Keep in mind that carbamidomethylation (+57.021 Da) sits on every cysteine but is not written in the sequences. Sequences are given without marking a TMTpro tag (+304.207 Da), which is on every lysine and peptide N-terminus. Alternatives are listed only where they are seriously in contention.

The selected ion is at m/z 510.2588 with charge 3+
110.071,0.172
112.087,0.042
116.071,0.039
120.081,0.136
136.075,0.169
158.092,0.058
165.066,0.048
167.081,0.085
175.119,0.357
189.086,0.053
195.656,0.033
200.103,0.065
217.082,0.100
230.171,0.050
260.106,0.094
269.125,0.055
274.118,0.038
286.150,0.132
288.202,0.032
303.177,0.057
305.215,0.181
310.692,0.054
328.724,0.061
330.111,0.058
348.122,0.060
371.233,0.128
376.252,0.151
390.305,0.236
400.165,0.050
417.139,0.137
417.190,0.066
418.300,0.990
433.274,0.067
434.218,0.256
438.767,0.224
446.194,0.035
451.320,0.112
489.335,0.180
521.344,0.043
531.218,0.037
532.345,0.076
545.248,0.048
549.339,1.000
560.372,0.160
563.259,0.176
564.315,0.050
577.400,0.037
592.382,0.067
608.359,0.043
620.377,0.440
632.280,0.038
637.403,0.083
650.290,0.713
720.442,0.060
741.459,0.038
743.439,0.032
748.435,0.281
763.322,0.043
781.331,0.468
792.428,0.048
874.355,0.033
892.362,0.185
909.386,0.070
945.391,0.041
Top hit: IMAQMSEMQR, probability 99%
Formula: C56[13C]7H110N16[15N]2O19S3
Precursor error: +0.9 ppm
Matched intensity: 71%
Bonds covered: 9 of 9
Precursor neutral mass: 1527.755 Da
Order not shown by the fragments: none
Marked peaks:
112.087 R-NH3 immonium
158.092 y1-NH3
175.119 y1
189.086 internal-SE-CO
200.103 internal-AQ
217.082 internal-SE
260.106 internal-QM
286.150 y2-NH3
303.177 y2
305.215 intact tag
330.111 internal-MSE-H2O
348.122 internal-MSE
390.305 a1
417.190 y3-NH3
418.300 b1
434.218 y3
446.194 y7-H2O^2+
521.344 a2
545.248 y4-H2O
549.339 b2
563.259 y4
592.382 a3
620.377 b3
632.280 y5-H2O
650.290 y5
720.442 a4
748.435 b4
763.322 y6-H2O
781.331 y6
892.362 y7-NH3
909.386 y7

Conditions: Organism of origin: Homo sapiens. Sample details: material: cells. Digestion of the proteins employed trypsin. Precursors were fragmented using HCD.